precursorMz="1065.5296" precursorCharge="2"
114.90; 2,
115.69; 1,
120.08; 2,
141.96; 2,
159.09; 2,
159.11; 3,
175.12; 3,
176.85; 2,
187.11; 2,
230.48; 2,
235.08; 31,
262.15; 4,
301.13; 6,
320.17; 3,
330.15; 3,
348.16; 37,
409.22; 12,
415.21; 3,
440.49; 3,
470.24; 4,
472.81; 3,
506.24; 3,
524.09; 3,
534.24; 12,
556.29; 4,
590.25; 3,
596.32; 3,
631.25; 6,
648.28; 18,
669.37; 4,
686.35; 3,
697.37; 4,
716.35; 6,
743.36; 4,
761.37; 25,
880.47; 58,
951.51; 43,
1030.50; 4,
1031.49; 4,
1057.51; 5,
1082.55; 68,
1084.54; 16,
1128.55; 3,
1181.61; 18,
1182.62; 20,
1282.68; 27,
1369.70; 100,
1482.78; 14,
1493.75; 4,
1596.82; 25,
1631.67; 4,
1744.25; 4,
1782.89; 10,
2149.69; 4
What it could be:
  M(ox)SLWNISTVMAPNLFFSR: very strong, 99%
Elemental formula: C97H148N24O26S2; Calculated mass: 2129.0438 Da; Mass error: +0.4 ppm; Matched intensity: 87%; Bond coverage: 15 of 17; Observed mass: 2129.045 Da
Fragment assignments: 120.08 -> F immonium | 159.09 -> W immonium | 175.12 -> y1 | 235.08 -> b2 | 262.15 -> y2 | 301.13 -> int(WN) | 320.17 -> a3 | 330.15 -> b3-H2O | 348.16 -> b3 | 409.22 -> y3 | 470.24 -> b4-CH4SO | 534.24 -> b4 | 556.29 -> y4 | 631.25 -> b5-NH3 | 648.28 -> b5 | 669.37 -> y5 | 697.37 -> b6-CH4SO | 743.36 -> b6-H2O | 761.37 -> b6 | 880.47 -> y7 | 951.51 -> y8 | 1030.50 -> b9-H2O | 1031.49 -> b9-NH3 | 1082.55 -> y9 | 1181.61 -> y10 | 1182.62 -> y10 isotope | 1282.68 -> y11 | 1369.70 -> y12 | 1482.78 -> y13 | 1596.82 -> y14 | 1782.89 -> y15

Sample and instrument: Species sampled: Homo sapiens. Proteolytic enzyme: trypsin. Precursors were fragmented using HCD.